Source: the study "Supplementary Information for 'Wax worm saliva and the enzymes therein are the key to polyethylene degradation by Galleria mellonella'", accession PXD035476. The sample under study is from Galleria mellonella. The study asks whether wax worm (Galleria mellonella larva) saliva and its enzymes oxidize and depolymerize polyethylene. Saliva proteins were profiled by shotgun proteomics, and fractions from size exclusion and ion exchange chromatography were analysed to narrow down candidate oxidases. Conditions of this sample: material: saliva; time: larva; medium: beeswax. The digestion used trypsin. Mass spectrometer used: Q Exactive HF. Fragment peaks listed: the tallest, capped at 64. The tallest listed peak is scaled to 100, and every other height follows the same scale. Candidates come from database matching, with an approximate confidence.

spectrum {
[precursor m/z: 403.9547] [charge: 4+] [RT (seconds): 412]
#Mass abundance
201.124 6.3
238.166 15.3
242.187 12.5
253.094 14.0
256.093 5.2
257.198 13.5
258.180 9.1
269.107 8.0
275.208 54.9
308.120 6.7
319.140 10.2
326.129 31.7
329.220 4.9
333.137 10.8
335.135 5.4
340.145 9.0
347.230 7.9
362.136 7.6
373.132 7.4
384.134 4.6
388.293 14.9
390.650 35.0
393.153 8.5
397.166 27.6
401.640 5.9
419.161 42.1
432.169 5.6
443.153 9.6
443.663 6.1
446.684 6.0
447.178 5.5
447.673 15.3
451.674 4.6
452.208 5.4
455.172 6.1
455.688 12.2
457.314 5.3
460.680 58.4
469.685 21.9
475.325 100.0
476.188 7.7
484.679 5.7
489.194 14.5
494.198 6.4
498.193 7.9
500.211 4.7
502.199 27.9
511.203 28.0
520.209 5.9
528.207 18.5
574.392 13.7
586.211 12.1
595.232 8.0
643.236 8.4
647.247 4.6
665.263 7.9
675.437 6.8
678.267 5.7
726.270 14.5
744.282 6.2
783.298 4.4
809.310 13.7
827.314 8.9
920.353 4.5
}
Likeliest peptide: GHMAMHDGTTVSLKK
Match probability: 99%
PTMs: none; Formula: C67H113N21O21S2; Calculated monoisotopic mass: 1611.7861 Da; Error: +2.2 ppm; Share of listed intensity explained: 68%; Cleavages seen: 11 of 14; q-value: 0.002; Protein match: Basic juvenile hormone-suppressible protein 1 (LOC113509921, A0A6J1WF64); Taxon: Galleria mellonella; Measured neutral mass: 1611.790 Da
Ion assignments: 201.124 -> internal TV | 238.166 -> y(4)(2+) | 242.187 -> internal LK | 253.094 -> internal HD | 257.198 -> y(2)-H2O | 258.180 -> y(2)-NH3 | 269.107 -> internal HM | 275.208 -> y(2) | 308.120 -> b(3)-H2O | 326.129 -> b(3) | 329.220 -> y(6)-H2O(2+) | 333.137 -> b(6)(2+) | 340.145 -> internal HMA | 384.134 -> internal MHD | 388.293 -> y(3) | 390.650 -> b(7)(2+) | 397.166 -> b(4) | 419.161 -> b(8)(2+) | 455.172 -> internal AMHD | 457.314 -> y(4)-H2O | 460.680 -> b(9)-H2O(2+) | 469.685 -> b(9)(2+) | 475.325 -> y(4) | 500.211 -> a(5) | 511.203 -> b(10)-H2O(2+) | 520.209 -> b(10)(2+) | 528.207 -> b(5) | 574.392 -> y(5) | 665.263 -> b(6) | 675.437 -> y(6) | 920.353 -> b(9)-H2O